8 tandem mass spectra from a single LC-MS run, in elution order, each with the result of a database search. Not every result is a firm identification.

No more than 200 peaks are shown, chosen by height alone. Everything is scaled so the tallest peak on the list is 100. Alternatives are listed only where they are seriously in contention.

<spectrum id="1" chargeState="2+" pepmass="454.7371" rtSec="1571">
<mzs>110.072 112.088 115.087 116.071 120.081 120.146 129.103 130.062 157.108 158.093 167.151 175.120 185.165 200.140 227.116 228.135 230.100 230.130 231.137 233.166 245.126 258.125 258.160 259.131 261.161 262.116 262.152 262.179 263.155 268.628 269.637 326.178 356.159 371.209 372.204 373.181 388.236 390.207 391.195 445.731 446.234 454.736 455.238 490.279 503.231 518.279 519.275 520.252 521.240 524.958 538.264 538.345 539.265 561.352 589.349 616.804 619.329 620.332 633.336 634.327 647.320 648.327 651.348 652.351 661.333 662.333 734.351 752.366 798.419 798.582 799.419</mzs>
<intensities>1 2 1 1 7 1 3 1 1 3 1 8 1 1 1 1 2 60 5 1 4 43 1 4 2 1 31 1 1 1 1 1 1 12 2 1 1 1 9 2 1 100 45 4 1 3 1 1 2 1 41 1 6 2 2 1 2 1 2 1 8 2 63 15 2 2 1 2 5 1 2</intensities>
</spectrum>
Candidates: unidentified

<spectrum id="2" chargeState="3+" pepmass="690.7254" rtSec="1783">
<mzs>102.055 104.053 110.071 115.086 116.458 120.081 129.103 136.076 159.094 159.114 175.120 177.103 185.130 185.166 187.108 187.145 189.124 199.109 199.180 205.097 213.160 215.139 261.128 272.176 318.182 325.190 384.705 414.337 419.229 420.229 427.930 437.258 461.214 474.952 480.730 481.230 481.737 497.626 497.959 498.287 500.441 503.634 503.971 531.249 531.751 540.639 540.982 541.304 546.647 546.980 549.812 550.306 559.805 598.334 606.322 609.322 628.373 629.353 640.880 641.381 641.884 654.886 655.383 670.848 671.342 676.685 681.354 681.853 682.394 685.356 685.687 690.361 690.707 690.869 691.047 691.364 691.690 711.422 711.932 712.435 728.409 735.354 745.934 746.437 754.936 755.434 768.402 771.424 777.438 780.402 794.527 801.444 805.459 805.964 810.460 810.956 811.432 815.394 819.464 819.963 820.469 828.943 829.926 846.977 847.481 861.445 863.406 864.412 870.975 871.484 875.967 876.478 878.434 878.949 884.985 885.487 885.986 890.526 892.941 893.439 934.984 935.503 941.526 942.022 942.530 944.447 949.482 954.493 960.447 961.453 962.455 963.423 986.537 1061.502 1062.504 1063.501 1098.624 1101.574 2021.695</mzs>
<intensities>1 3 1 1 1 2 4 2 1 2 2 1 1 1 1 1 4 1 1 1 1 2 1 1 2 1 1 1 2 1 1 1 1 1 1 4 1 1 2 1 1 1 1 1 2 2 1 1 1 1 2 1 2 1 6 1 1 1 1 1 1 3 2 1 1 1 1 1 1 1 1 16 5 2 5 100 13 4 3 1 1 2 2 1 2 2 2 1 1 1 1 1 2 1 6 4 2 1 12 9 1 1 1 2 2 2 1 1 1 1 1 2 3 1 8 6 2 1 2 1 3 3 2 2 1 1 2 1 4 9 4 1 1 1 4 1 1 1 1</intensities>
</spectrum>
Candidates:
- KVNIVVHGHNPLLSEMIVA (highly likely, 90%)
Fragment assignments: E immonium = 102.055; M immonium = 104.053; H immonium = 110.071; y2 = 189.124; b3-NH3 = 325.190; b10-NH3^2+ = 541.304; b10^2+ = 549.812; b11^2+ = 598.334; b12^2+ = 654.886; b12^2+ isotope = 655.383; internal PLLSEM = 671.342; b13^2+ = 711.422; b14-H2O^2+ = 745.934; b14-H2O^2+ isotope = 746.437; b14^2+ = 754.936; b14^2+ isotope = 755.434; b15-H2O^2+ = 810.460; b15-H2O^2+ isotope = 810.956; b15^2+ = 819.464; b15^2+ isotope = 819.963; b15^2+ 2nd isotope = 820.469; b16-H2O^2+ = 875.967; b16-NH3^2+ = 876.478; b16^2+ = 884.985; b16^2+ isotope = 885.487; b16^2+ 2nd isotope = 885.986; b17^2+ = 941.526; b17^2+ isotope = 942.022; b17^2+ 2nd isotope = 942.530; b10 = 1098.624

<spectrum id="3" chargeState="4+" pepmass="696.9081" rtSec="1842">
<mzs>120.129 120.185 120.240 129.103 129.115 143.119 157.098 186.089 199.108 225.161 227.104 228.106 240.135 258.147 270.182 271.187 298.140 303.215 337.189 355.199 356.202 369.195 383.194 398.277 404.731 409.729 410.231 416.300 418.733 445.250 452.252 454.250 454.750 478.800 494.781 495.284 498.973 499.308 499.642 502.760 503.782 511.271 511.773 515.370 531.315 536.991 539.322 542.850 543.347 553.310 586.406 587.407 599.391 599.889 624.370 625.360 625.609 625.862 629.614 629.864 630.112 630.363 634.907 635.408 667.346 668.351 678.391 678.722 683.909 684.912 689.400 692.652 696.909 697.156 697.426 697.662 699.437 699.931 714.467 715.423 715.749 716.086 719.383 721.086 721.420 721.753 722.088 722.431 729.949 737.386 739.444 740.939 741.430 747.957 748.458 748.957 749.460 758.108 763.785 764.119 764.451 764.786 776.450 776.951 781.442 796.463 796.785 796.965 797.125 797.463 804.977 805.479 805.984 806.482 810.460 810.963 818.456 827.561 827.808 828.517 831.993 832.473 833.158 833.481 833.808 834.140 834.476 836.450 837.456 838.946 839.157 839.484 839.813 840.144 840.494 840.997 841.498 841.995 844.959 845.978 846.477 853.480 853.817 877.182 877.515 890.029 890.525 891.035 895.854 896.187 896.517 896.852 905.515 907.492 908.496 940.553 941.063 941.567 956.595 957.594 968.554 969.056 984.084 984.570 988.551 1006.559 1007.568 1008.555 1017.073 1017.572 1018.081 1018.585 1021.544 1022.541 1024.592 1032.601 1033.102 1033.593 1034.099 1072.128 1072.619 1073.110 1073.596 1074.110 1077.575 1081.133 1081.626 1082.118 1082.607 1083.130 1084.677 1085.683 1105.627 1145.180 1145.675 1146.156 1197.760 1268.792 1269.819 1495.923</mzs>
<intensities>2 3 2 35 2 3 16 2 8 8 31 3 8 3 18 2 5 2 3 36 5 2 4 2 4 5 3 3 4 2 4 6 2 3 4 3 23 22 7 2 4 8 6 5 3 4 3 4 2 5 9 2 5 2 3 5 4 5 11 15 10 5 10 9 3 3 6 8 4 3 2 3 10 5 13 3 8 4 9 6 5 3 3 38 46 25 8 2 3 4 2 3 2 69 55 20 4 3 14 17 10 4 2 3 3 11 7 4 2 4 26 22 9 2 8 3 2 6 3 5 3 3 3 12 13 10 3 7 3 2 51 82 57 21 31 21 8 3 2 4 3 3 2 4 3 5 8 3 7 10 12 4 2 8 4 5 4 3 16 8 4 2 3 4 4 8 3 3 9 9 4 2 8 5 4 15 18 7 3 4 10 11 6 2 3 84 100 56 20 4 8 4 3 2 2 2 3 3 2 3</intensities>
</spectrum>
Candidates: no reliable match

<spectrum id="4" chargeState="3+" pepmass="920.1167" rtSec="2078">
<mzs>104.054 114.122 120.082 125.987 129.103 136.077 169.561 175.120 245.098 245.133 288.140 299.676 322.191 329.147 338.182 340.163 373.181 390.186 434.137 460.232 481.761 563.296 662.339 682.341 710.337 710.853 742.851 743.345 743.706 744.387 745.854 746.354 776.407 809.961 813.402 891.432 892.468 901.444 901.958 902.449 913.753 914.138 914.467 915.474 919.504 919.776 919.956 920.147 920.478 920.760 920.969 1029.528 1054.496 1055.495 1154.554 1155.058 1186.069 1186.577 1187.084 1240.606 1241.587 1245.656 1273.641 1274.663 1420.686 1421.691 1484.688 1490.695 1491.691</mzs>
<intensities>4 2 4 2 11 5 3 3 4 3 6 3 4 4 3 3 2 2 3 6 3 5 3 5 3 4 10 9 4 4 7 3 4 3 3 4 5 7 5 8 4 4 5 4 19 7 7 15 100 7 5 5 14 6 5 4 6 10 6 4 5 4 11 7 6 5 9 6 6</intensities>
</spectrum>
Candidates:
- VGMVFQRPNPFPM[Oxidation]SVYDNVAYGPR isolated at M+1 (more likely than not, 75%)
- VGMVFQRPNPFP[Oxidation]MSVYDNVAYGPR isolated at M+1 (less likely, 15%)
Fragment assignments, taking the likeliest candidate: M immonium = 104.054; F immonium = 120.082; a2 = 129.103; Y immonium = 136.077; y1 = 175.120; internal PM[Oxidation] = 245.098; b3 = 288.140; internal DNV = 329.147; y5 = 563.296; b6 = 662.339; y13-CH4SO^2+ = 710.853; y13^2+ = 742.851; y7 = 776.407; y8 = 891.432; b9 = 1029.528; y9 = 1054.496; y9 isotope = 1055.495; y20^2+ = 1186.069; y20^2+ isotope = 1186.577; y20^2+ 2nd isotope = 1187.084; y11 = 1240.606; a11 = 1245.656; b11 = 1273.641; y13-CH4SO = 1420.686; y13-CH4SO isotope = 1421.691; y13 = 1484.688

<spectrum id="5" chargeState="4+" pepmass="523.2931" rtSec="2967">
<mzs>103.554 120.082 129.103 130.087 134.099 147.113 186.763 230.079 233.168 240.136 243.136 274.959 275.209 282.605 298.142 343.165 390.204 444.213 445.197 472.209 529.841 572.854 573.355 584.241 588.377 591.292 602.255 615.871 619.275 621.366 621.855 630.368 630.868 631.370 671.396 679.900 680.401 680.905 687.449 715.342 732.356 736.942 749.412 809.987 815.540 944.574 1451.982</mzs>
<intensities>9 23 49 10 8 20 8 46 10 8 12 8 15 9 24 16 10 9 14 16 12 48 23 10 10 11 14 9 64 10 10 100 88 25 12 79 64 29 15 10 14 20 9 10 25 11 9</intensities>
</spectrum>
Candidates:
- NN[Deamidated]IEFIVDSLEKVEALKK (more likely than not, 65%)
- N[Deamidated]NIEFIVDSLEKVEALKK (less likely, 35%)
Fragment assignments, taking the likeliest candidate: F immonium = 120.082; y1-H2O = 129.103; y1-NH3 = 130.087; y1 = 147.113; b2 = 230.079; internal IE = 243.136; y2 = 275.209; b3 = 343.165; internal IEF = 390.204; a4 = 444.213; internal DSLE = 445.197; b4 = 472.209; y10^2+ = 572.854; y10^2+ isotope = 573.355; y5 = 588.377; b5-NH3 = 602.255; b5 = 619.275; y11-H2O^2+ = 621.366; y11-NH3^2+ = 621.855; y11^2+ = 630.368; y11^2+ isotope = 630.868; y11^2+ 2nd isotope = 631.370; y12-NH3^2+ = 671.396; y12^2+ = 679.900; y12^2+ isotope = 680.401; y12^2+ 2nd isotope = 680.905; y6 = 687.449; b6-NH3 = 715.342; b6 = 732.356; y14^2+ = 809.987; y7 = 815.540; y8 = 944.574

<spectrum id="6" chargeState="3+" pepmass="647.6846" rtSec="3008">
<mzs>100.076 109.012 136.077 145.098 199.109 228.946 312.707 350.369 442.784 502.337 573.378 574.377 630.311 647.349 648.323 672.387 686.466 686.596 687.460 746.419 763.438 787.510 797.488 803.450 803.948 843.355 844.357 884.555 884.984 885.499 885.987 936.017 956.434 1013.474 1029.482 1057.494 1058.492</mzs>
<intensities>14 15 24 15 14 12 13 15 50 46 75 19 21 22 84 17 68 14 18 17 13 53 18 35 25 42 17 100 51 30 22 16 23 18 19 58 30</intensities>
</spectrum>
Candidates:
- ATYNLEELTPTLATLLR and a sodium ion in place of a proton (+21.982 Da), position not fixed by the fragments (highly likely, 90%)
Fragment assignments: Y immonium = 136.077; a2 = 145.098; internal TP = 199.109; y8^2+ = 442.784; y4 = 502.337; y5 = 573.378; y5 isotope = 574.377; y6 = 686.466; y13^2+ = 746.419; y7 = 787.510; y14^2+ = 803.450; y14^2+ isotope = 803.948; b7 = 843.355; b7 isotope = 844.357; y8 = 884.555; y15^2+ = 884.984; b8 = 956.434; b9 = 1057.494; b9 isotope = 1058.492

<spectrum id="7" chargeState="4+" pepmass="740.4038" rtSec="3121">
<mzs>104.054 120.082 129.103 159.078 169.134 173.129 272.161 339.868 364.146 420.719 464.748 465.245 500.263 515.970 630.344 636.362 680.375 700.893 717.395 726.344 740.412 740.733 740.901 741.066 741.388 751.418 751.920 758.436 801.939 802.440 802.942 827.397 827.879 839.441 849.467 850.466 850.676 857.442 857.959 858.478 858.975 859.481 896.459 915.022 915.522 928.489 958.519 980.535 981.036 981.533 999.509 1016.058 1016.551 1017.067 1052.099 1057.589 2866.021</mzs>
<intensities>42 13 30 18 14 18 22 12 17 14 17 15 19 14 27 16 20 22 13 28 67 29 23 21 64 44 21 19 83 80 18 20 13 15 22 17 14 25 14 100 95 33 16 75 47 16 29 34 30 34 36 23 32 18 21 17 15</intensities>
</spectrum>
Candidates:
- SALQN[Deamidated]AASIAAMILTTETLVAEKPEKEK (more likely than not, 70%)
- SALQ[Deamidated]NAASIAAMILTTETLVAEKPEKEK (less likely, 25%)
Fragment assignments, taking the likeliest candidate: M immonium = 104.054; y1-H2O = 129.103; b2 = 159.078; b3 = 272.161; y5 = 630.344; y11^2+ = 636.362; y12^2+ = 700.893; b8-H2O = 726.344; y13^2+ = 751.418; y13^2+ isotope = 751.920; y6 = 758.436; y14^2+ = 801.939; y14^2+ isotope = 802.440; y14^2+ 2nd isotope = 802.942; b9-H2O = 839.441; y15-H2O^2+ = 849.467; b9 = 857.442; y15^2+ = 858.478; y15^2+ isotope = 858.975; y15^2+ 2nd isotope = 859.481; y16^2+ = 915.022; y16^2+ isotope = 915.522; b10 = 928.489; y8 = 958.519; y17^2+ = 980.535; y17^2+ isotope = 981.036; y17^2+ 2nd isotope = 981.533; b11 = 999.509; y18^2+ = 1016.058; y18^2+ isotope = 1016.551; y9 = 1057.589

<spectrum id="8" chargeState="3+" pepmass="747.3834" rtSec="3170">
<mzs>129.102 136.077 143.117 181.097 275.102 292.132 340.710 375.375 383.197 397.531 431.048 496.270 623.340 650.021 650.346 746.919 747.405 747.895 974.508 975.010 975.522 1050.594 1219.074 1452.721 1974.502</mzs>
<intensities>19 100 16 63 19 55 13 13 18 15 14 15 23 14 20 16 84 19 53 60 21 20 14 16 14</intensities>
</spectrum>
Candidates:
- YQPDGLLESWADLKSFLEK isolated at M+1 (about even, 60%)
Fragment assignments: y1-H2O = 129.102; Y immonium = 136.077; b2-NH3 = 275.102; b2 = 292.132; y5 = 623.340; y17^2+ = 974.508; y17^2+ isotope = 975.010; y9 = 1050.594; y12 = 1452.721

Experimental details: organism=Desulfofundulus sp. TPOSR. Experimental condition: strain: TPOSR (DSM 110707); genome: GCF_011393055.1; material: cells; treatment: lactate (20 mM) as electron donor; time: mid-exponential phase. The protease here was trypsin. Mass spectrometer: Orbitrap Exploris 480. Fragmentation method: HCD.